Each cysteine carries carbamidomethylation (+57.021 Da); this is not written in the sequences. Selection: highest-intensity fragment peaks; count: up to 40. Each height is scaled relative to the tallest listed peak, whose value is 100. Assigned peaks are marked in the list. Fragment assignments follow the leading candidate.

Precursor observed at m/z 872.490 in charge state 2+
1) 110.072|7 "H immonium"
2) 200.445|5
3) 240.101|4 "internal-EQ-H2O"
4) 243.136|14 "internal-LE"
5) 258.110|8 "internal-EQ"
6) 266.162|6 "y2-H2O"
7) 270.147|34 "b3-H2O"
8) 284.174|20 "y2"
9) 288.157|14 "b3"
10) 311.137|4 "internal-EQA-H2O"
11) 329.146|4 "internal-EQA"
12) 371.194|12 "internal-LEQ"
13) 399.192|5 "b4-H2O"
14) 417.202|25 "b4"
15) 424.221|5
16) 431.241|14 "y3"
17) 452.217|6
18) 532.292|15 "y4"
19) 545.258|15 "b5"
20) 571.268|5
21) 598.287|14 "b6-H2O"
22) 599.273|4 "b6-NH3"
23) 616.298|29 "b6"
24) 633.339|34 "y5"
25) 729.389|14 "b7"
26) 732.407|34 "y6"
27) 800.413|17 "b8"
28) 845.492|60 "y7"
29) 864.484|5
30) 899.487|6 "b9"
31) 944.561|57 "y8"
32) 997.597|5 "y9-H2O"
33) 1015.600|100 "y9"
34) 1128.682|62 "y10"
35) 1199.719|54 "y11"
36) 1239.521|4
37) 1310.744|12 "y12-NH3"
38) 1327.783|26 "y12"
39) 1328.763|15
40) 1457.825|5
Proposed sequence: SSLEQALAVLVTTFHK (0.99)
Modified residues: none
Matched intensity: 94%
Bonds covered: 12 of 15
From protein: Protein S100-A2 (S100A2, P29034)
Order not fixed by the main ion series: S1-L3, H15-K16

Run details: Organism of origin: Homo sapiens. Note that fragmentation was by HCD.